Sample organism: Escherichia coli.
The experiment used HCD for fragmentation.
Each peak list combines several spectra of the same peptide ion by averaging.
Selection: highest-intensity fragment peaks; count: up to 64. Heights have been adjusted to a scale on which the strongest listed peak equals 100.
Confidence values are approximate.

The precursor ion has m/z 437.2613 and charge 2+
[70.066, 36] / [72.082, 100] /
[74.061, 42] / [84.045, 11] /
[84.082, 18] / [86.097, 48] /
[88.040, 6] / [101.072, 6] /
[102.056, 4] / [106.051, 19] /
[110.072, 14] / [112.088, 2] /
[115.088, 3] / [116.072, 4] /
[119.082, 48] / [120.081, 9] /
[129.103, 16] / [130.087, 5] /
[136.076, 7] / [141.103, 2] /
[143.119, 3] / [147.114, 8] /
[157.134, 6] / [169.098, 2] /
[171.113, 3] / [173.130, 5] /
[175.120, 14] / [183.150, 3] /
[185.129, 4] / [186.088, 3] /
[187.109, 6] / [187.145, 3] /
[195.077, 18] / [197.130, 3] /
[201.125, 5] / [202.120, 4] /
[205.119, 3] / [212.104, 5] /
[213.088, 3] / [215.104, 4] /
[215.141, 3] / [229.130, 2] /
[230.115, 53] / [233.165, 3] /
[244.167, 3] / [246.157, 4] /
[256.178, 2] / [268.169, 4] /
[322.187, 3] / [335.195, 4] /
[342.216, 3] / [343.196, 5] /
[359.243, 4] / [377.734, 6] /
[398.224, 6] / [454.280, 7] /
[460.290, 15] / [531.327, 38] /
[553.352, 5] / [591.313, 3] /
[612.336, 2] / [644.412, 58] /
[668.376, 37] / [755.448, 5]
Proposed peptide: TQLATLAR, 99%
Theoretical neutral mass: 872.5080 Da
Intensity explained: 42%
Order taken from the database: T1-Q2
Explained peaks: 175.120 = y_1 +R, 246.157 = y_2 +A, 359.243 = y_3 +L, 460.290 = y_4 +T, 531.327 = y_5 +A, 644.412 = y_6 +L, 230.115 = b_2 +TQ, 343.196 = b_3 +L, 229.130 = y_2-NH3, 342.216 = y_3-NH3, 755.448 = y_7-NH3, 377.734 = y_7-H2O(2+), 212.104 = b_2-H2O, 213.088 = b_2-NH3, 74.061 = a_1, 202.120 = a_2, 84.045 = immonium Q-NH3, 86.097 = immonium L/I, 101.072 = immonium Q, 112.088 = immonium R-NH3